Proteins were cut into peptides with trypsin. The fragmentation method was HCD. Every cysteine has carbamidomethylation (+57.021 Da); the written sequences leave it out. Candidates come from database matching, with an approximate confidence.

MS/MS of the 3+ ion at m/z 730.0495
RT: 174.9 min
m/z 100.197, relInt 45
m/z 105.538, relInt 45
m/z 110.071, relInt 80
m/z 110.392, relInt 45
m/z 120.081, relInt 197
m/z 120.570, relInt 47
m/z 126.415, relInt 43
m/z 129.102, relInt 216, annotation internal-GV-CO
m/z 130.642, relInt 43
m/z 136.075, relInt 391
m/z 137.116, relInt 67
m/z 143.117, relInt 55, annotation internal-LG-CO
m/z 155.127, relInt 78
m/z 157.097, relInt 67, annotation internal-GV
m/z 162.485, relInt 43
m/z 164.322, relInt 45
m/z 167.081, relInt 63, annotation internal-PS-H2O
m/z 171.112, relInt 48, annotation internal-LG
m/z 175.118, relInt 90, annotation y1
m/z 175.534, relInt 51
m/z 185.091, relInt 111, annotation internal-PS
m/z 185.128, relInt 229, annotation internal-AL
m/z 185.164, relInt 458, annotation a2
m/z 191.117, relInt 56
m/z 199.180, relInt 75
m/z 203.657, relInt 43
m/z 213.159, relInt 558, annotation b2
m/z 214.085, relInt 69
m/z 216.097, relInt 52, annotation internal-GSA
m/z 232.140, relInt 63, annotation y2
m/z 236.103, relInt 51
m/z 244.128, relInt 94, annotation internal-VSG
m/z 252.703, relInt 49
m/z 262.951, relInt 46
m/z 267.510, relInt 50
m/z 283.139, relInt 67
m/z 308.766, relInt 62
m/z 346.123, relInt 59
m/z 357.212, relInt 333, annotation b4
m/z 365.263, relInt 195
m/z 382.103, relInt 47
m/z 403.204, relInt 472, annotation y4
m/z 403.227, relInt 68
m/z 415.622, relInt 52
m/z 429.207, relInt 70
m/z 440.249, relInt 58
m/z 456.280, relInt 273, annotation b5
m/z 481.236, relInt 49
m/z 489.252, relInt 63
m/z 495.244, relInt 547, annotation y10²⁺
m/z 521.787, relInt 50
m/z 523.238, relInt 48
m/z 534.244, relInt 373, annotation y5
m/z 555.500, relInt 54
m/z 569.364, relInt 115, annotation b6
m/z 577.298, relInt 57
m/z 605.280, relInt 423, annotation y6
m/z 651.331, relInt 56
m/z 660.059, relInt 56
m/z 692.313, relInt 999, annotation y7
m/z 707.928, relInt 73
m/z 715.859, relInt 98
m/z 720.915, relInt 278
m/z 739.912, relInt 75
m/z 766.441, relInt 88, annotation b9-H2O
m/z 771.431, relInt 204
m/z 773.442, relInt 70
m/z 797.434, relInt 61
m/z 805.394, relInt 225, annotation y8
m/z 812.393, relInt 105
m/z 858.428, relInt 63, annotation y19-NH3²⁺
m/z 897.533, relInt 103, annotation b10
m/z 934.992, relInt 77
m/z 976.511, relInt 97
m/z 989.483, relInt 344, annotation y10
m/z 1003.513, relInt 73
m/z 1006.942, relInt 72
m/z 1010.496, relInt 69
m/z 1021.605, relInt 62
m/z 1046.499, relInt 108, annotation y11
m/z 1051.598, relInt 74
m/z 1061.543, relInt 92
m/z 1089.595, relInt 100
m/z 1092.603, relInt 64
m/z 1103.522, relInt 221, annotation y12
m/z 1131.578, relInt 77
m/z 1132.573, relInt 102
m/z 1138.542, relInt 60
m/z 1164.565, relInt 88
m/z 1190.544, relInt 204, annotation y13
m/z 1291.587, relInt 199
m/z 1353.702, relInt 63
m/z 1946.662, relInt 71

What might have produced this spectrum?
1. LVSGVLGSALTSGGPSLSAMGNGR: 99%

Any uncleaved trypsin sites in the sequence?
None present.

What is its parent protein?
Lysine-specific demethylase 3B (KDM3B, Q7LBC6), residues 701 to 724.

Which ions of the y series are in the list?
y1, y2, y4, y5, y6, y7, y8, y10, y11, y12 and y13.